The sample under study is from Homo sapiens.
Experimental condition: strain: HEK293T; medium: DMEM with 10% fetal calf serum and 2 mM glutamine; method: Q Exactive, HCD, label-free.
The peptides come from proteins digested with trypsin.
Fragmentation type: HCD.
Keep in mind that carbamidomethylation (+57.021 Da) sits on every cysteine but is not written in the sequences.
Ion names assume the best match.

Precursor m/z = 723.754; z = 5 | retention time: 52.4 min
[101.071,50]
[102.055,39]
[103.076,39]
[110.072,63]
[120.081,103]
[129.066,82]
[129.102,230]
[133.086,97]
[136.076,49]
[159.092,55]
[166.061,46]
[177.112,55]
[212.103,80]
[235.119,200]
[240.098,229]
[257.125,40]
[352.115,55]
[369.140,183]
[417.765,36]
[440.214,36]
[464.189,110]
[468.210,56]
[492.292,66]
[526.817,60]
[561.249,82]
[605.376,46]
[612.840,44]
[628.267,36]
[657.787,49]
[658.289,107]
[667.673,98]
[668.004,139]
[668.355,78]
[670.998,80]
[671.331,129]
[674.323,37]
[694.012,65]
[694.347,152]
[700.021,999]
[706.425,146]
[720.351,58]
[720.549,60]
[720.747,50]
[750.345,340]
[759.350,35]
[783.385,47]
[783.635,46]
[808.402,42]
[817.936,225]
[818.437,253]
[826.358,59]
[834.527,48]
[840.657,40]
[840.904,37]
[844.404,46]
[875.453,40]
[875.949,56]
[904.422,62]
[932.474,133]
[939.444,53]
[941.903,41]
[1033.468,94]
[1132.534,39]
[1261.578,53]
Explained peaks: 492.29 y4+, 605.38 y5+ +L, 706.43 y6+ +T, 834.53 y7+ +K, 417.77 y7++, 526.82 y9++ +AF, 612.84 y11++ +GD, 817.94 y15++, 875.45 y16++ +D, 932.47 y17++ +N, 667.67 y18+++ +H, 700.02 y19+++ +P, 257.13 b2+ +QQ, 759.35 b12++, 668.36 y12-NH3++, 240.10 b2-NH3+, 369.14 b3-NH3+, 468.21 b4-NH3+, 826.36 b7-H2O+, 939.44 b8-H2O+, 750.35 b12-H2O++, 101.07 a1+, 720.35 precursor-NH3^5, 212.10 PN internal, 235.12 PH internal, 464.19 DPHN internal, 561.25 KMWD internal, 102.06 immonium E, 110.07 immonium H, 120.08 immonium F, 159.09 immonium W, 668.00 y18+++ isotope, 720.55 precursor-NH3^5 isotope, 720.75 precursor-NH3^5 2nd isotope, 818.44 y15++ isotope, 875.95 y16++ isotope
Match: QQEVETELKMWDPHNDPNAQGDAFKTLFVAR
How sure: highly likely
Close rivals: none found
Modifications: none
Backbone bonds with an ion: 12 of 30
Protein's organism: Homo sapiens
Observed mass: 3613.734 Da